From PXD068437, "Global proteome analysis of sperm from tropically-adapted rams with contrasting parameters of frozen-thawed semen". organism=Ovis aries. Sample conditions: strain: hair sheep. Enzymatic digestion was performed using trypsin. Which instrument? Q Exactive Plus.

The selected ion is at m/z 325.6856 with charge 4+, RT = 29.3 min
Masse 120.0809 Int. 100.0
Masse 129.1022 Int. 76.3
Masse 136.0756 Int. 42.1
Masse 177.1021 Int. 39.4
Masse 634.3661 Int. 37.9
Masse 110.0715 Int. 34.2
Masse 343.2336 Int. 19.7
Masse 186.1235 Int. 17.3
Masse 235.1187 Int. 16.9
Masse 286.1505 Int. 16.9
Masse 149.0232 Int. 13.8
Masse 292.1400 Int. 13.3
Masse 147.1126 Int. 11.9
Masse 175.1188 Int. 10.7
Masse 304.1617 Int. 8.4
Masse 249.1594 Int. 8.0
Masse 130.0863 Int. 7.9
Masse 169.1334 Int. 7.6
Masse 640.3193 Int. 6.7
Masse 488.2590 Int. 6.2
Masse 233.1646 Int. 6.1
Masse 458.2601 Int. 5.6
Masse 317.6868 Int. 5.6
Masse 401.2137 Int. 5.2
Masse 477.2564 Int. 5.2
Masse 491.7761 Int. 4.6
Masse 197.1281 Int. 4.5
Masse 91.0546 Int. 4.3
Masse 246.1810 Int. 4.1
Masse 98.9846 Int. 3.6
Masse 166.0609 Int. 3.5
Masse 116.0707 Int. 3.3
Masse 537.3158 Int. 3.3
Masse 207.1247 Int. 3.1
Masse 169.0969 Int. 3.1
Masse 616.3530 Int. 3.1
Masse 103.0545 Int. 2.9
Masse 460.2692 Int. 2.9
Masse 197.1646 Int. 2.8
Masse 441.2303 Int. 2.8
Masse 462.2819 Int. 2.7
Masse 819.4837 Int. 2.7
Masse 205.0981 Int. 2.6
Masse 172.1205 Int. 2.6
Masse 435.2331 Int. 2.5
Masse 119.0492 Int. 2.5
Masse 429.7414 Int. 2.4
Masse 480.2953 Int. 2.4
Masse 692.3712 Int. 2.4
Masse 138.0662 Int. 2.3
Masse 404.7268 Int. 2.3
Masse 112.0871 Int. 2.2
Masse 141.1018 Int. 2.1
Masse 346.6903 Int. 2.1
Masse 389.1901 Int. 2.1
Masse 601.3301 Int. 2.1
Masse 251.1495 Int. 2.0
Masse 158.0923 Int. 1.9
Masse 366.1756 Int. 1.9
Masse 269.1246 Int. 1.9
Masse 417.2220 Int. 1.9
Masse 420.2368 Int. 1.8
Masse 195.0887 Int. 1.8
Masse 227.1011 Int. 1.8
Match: GFIYGKPGHPVK
P(correct): 0.99
Calculated mass: 1298.7135 Da | Explained intensity: 76% | Cleavages seen: 9 of 11 | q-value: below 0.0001 | Residues whose order the peaks leave open: G1-F2, G5-K6
Fragment annotation: 110.0715 = Imm-H; 120.0809 = Imm-F; 129.1022 = y(1)-H2O; 130.0863 = y(1)-NH3; 136.0756 = Imm-Y; 147.1126 = y(1); 169.1334 = int(PV-CO); 172.1205 = y(3)^2; 177.1021 = a(2); 186.1235 = int(GK); 195.0887 = int(GH); 197.1281 = int(PV); 205.0981 = b(2); 207.1247 = int(HP-CO); 235.1187 = int(HP); 246.1810 = y(2); 292.1400 = int(PGH); 317.6868 = y(6)^2; 343.2336 = y(3); 389.1901 = int(PGHP); 420.2368 = int(KPGH); 462.2819 = y(4)-H2O; 480.2953 = y(4); 488.2590 = int(PGHPV); 491.7761 = y(9)^2; 537.3158 = y(5); 634.3661 = y(6); 819.4837 = y(8)